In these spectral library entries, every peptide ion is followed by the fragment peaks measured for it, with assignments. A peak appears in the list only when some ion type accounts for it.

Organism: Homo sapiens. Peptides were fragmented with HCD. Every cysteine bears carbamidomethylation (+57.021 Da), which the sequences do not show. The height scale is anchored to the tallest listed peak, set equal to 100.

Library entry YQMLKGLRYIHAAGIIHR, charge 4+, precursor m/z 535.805
110.072	25	imm(H)
136.076	100	imm(Y)
175.119	15	y(1)
292.129	26	b(2)
295.155	6	y(2)-NH3
312.179	7	y(2)
425.264	13	y(3)
468.592	8	b(11)+++
492.268	8	b(12)+++
595.368	41	y(5)
617.034	30	y(16)+++
666.407	25	y(6)
737.448	15	y(7)
738.932	15	y(13)++
739.432	27	y(13)++ iso1
802.976	29	y(14)++
874.497	10	y(8)
Estimated confidence: 99%

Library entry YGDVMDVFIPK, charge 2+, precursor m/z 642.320
120.081	18	imm(F)
129.102	13	y(1)-H2O
130.086	4	y(1)-NH3
136.075	100	imm(Y)
147.112	9	y(1)
187.107	10	int DV-CO
193.096	8	a(2)
215.102	4	int DV
221.091	17	b(2)
226.154	9	y(2)-H2O
244.165	56	y(2)
272.124	4	int GDV
336.117	48	b(3)
346.142	10	int DVM
357.249	6	y(3)
362.170	8	int DVF
407.191	12	a(4)
435.184	3	b(4)
475.255	4	int DVFI
493.210	6	int MDVF
504.316	4	y(4)
603.387	4	y(5)
718.413	8	y(6)
849.450	16	y(7)
948.519	4	y(8)
1063.541	3	y(9)
1064.542	3	y(9) iso1
1120.574	6	y(10)
Estimated confidence: 99%

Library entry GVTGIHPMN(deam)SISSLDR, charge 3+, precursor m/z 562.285
110.072	36	imm(H)
129.102	100	a(2)
157.097	29	b(2)
175.119	13	y(1)
403.230	3	y(3)
409.219	22	int TGIH
490.262	4	y(4)
547.300	3	b(6)-H2O
577.294	38	y(5)
690.377	5	y(6)
714.351	3	y(13)++
764.876	30	y(14)++
765.376	31	y(14)++ iso1
777.409	11	y(7)
892.435	11	y(8)
995.466	3	b(10)
996.467	4	b(10) iso1
1120.530	33	y(10)
Estimated confidence: 99%

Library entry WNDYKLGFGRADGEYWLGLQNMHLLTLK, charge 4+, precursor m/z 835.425
244.092	34	int ADG
260.196	10	y(2)
302.097	17	int DGE
350.149	43	int YW
361.244	29	y(3)
373.136	31	int ADGE
474.329	10	y(4)
634.364	100	y(11)++
690.903	93	y(12)++
724.471	21	y(6)
775.426	18	y(13)-NH3++
783.950	75	y(13)++
855.515	9	y(7)
865.477	58	y(14)++
958.501	27	y(16)++
969.560	39	y(8)
1016.018	10	y(17)++
1051.541	50	y(18)++
1097.616	35	y(9)
1210.692	10	y(10)
1267.714	99	y(11)
1380.797	39	y(12)
Estimated confidence: 99%

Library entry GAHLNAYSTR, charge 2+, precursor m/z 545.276
110.071	48	imm(H)
136.076	25	imm(Y)
158.093	7	y(1)-NH3
175.119	22	y(1)
209.103	6	int AH
223.155	19	int HL-CO
228.134	4	int LN
238.130	8	a(3)
248.114	35	b(3)-H2O
251.150	18	int HL
259.140	6	y(2)-NH3
266.125	79	b(3)
299.171	4	int LNA
346.172	6	y(3)-NH3
349.151	5	int NAY
351.214	7	a(4)
363.199	8	y(3)
365.193	3	int HLN
379.209	8	b(4)
472.242	3	y(8)-H2O++
481.246	26	y(8)++
493.251	2	b(5)
516.765	3	y(9)++
526.263	11	y(4)
564.289	4	b(6)
597.299	24	y(5)
694.315	8	y(6)-NH3
711.342	100	y(6)
806.414	3	y(7)-H2O
807.399	4	y(7)-NH3
824.426	85	y(7)
961.483	4	y(8)
Estimated confidence: 99%